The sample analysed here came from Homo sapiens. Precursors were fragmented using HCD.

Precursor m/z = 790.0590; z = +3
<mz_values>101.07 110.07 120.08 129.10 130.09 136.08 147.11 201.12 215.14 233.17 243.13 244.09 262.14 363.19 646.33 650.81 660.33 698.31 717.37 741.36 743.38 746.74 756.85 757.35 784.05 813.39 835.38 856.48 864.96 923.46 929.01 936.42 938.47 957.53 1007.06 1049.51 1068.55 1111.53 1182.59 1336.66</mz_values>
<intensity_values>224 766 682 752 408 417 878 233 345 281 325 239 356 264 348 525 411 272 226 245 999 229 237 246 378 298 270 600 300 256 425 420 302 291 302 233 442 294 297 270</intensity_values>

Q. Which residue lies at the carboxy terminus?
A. That is lysine (K).

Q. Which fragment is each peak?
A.
mz,ion
147.11,y(1) +K
262.14,y(2) +D
363.19,y(3) +T
698.31,y(6) +GFM
835.38,y(7) +H
936.42,y(8) +T
1049.51,y(9) +L
650.81,y(12)²⁺ +GGH
756.85,y(14)²⁺ +PD
813.39,y(15)²⁺ +L
743.38,b(7)
856.48,b(8) +L
1068.55,b(10) +PD
1182.59,b(12) +GG
660.33,b(13)²⁺ +H
1111.53,b(21)²⁺
129.10,y(1)-H2O
130.09,y(1)-NH3
784.05,p-H2O³⁺
215.14,internal LT
110.07,immonium H
120.08,immonium F
757.35,y(14)²⁺ iso1

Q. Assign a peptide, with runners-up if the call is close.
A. GRIMGLDLPDGGHLTHGFMTDK
Assignment confidence: 99%

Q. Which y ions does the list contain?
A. y1, y2, y3, y6, y7, y8, y9, y12, y14 and y15.